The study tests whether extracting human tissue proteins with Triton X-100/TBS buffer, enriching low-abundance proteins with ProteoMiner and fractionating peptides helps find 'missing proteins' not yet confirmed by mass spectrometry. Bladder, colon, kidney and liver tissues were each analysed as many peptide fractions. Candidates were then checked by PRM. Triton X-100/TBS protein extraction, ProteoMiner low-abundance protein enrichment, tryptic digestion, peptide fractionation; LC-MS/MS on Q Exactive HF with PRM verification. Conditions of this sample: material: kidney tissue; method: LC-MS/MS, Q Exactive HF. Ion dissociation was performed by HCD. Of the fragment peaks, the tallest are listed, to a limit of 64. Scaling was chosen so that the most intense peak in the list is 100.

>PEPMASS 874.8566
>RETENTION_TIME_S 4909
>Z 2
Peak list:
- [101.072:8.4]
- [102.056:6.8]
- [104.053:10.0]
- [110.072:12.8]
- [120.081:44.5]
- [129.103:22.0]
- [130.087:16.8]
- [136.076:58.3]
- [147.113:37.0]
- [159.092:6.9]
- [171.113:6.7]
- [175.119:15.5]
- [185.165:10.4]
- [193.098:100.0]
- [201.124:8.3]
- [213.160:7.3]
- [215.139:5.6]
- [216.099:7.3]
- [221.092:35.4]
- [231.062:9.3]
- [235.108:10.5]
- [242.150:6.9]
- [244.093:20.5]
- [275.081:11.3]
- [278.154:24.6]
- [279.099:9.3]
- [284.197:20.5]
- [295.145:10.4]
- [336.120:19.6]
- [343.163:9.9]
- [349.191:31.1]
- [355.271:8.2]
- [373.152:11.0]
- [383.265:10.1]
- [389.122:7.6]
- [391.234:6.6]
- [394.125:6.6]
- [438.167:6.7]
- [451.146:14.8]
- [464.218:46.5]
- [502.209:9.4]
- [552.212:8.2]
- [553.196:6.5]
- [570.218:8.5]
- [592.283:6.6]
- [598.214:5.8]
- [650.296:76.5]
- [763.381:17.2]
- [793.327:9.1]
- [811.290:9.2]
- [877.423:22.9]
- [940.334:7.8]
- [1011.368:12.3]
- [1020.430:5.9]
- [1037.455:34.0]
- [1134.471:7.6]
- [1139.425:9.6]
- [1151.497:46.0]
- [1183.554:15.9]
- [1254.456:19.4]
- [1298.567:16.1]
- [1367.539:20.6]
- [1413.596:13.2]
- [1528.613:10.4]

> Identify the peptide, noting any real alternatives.
* GYDDFNC(+57.02)NIWDAMK (0.99)

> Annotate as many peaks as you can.
y1 147.113
y2 278.154
y3 349.191
y4 464.218
y5 650.296
y6 763.381
y7 877.423
y8 1037.455
y9 1151.497
y10 1298.567
y11 1413.596
y12 1528.613
b2 221.092
b3 336.120
b4 451.146
b5 598.214
y1-H2O 129.103
y1-NH3 130.087
y8-NH3 1020.430
y9-NH3 1134.471
a2 193.098
a5 570.218
int DD 231.062
int NC(+57.02) 275.081
int YD 279.099
int WDA 373.152
int NC(+57.02)N 389.122
int YDD 394.125
int NC(+57.02)NI 502.209
immonium M 104.053
immonium F 120.081
immonium Y 136.076
immonium W 159.092

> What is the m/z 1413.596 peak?
Identity of m/z 1413.596: y11 - the last 11 residues (DFNCNIWDAMK), charge 1+.

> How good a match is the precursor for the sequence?
Referenced to the computed m/z of 874.8558, the error is +0.9 ppm.

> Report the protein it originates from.
Guanine nucleotide-binding protein G(I)/G(S)/G(T) subunit beta-2 (GNB2, P62879), residues 288 to 301.

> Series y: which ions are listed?
y1, y2, y3, y4, y5, y6, y7, y8, y9, y10, y11 and y12.